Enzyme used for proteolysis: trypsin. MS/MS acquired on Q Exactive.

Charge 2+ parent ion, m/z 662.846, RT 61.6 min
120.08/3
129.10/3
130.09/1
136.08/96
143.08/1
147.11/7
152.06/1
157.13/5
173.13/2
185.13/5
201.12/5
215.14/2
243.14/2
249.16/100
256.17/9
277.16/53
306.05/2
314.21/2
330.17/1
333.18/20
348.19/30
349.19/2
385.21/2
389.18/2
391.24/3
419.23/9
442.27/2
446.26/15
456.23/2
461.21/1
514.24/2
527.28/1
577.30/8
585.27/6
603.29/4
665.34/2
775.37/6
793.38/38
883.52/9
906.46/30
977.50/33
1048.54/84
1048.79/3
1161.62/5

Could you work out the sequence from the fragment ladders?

Converting the precursor at m/z 662.846 (2+) to neutral mass gives 1323.677 Da.

With water plus a proton (19.018) as the starting point, the y ladder from the C-terminus reads:
y1 147.11: +128.09 = K
y ion 333.18: +186.07 = possibly W, or A + D, or E + G
y ion 446.26: +113.08 = L/I
y ion 577.30: +131.04 = M
y ion 793.38: +216.08 = possibly D + T, or E + S
y ion 906.46: +113.08 = L/I
y ion 977.50: +71.04 = A
y ion 1048.54: +71.04 = A
y ion 1161.62: +113.08 = L/I
Last y ion to whole peptide (MH+): 163.06 = Y

We read the b series from the N-terminus, starting from a proton (1.007):
b2 277.16: +276.15 = possibly L/I + Y
b4 419.23: +142.07 = perhaps A + A

Sequence with mass gaps: YLAAL[216.08]ML[186.07]K. I and L are not distinguished.

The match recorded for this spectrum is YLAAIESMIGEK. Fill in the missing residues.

216.08: ES, 216.075 by calculation
186.07: GE, 186.064 by calculation
Whole peptide: calculated 1323.674 Da, measured 1323.677.

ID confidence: 0.99
Fragment annotation:
y1-H2O 129.10
y1-NH3 130.09
immonium Y 136.08
internal AA 143.08
y1 147.11
internal LA-CO 157.13
internal LA 185.13
internal IE 243.14
a2 249.16
internal LAA 256.17
b2 277.16
internal IES 330.17
y3 333.18
internal AAIE 385.21
a4 391.24
b4 419.23
y4 446.26
internal IESM 461.21
y5 577.30
y7-H2O 775.37
y7 793.38
y8 906.46
y9 977.50
y10 1048.54
y11 1161.62